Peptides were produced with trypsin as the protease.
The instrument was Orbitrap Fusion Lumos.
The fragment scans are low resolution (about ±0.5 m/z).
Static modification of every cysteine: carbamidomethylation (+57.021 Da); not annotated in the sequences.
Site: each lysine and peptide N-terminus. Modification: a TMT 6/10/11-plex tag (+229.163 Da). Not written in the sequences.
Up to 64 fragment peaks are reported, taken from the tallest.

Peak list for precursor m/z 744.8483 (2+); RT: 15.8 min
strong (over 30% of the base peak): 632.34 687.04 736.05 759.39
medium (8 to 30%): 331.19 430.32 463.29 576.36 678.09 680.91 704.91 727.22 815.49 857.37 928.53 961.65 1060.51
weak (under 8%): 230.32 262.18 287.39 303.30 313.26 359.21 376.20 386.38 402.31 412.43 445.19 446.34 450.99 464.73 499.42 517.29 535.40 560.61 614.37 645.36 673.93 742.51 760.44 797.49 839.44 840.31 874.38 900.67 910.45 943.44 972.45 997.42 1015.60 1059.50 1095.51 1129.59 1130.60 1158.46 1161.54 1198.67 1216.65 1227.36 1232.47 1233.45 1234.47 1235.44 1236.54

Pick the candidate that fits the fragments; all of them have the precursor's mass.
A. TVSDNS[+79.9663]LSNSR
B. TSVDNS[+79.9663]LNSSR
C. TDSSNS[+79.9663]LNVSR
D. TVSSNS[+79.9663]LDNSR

The answer is A.

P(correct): 99%
Annotated peaks: 262.18: y2, 303.30: a1, 331.19: b1, 376.20: y3, 402.31: a2, 412.43: b2-H2O, 430.32: b2, 446.34: y4-NH3, 463.29: y4, 499.42: b3-H2O, 517.29: b3, 576.36: y5, 614.37: b4-H2O, 632.34: b4, 645.36: y6-H3PO4, 736.05: precursor-H2O(2+), 759.39: y7-H3PO4, 760.44: y7-H3PO4 13C, 815.49: b6-H3PO4, 857.37: y7, 874.38: y8-H3PO4, 928.53: b7-H3PO4, 1015.60: b8-H3PO4, 1059.50: y9, 1060.51: y10-H3PO4, 1095.51: b8-H2O, 1129.59: b9-H3PO4, 1130.60: b9-H3PO4 13C, 1216.65: b10-H3PO4